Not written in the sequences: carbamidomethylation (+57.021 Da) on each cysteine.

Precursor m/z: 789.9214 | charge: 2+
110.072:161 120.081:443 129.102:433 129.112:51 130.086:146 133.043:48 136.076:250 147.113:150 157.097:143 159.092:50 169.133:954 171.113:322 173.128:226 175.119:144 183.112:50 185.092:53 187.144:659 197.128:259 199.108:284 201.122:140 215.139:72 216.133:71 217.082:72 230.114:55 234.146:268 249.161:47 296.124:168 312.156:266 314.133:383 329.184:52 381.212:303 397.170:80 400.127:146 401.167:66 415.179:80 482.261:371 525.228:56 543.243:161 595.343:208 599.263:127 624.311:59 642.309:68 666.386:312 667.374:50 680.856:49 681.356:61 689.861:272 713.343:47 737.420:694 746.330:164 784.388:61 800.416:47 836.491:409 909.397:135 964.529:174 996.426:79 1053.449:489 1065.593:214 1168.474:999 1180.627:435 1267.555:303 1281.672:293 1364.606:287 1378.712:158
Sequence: ISPTDTQVAALTFSK
How sure: 99%
Mods: none | Monoisotopic mass: 1577.8301 Da | Precursor error: -1.2 ppm | Cleavages seen: 13 of 14 | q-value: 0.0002 | Species: Dreissena polymorpha | Order not fixed by the main ion series: I1-S2
Peak assignments:
mz,ion
147.113,y1+ +K
234.146,y2+ +S
381.212,y3+ +F
482.261,y4+ +T
595.343,y5+ +L
666.386,y6+ +A
737.420,y7+ +A
836.491,y8+ +V
964.529,y9+ +Q
1065.593,y10+ +T
1180.627,y11+ +D
1281.672,y12+ +T
1378.712,y13+ +P
689.861,y13++
201.122,b2+ +IS
129.102,y1-H2O+
130.086,y1-NH3+
216.133,y2-H2O+
680.856,y13-H2O++
681.356,y13-NH3++
183.112,b2-H2O+
173.128,a2+
296.124,PTD-H2O internal
314.133,PTD internal
329.184,TQV internal
401.167,SPTD internal
415.179,PTDT internal
543.243,PTDTQ internal
642.309,PTDTQV internal
120.081,immonium F
Likely interfering peptide: TIPVDGSYFCYTR, charge 2, m/z 789.87; its peaks: y1+ 175.119, b2+ 215.139, y4+ 599.263, y5+ 746.330, y6+ 909.397, y7+ 996.426, y8+ 1053.449, y9+ 1168.474

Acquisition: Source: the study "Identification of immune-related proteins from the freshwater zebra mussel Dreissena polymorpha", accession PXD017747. The sample under study is from Dreissena polymorpha. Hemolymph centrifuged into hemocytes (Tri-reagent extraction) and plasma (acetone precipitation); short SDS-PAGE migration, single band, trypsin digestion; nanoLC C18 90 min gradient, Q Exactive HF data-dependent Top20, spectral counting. Protein cleavage by trypsin. MS instrument: Q Exactive HF.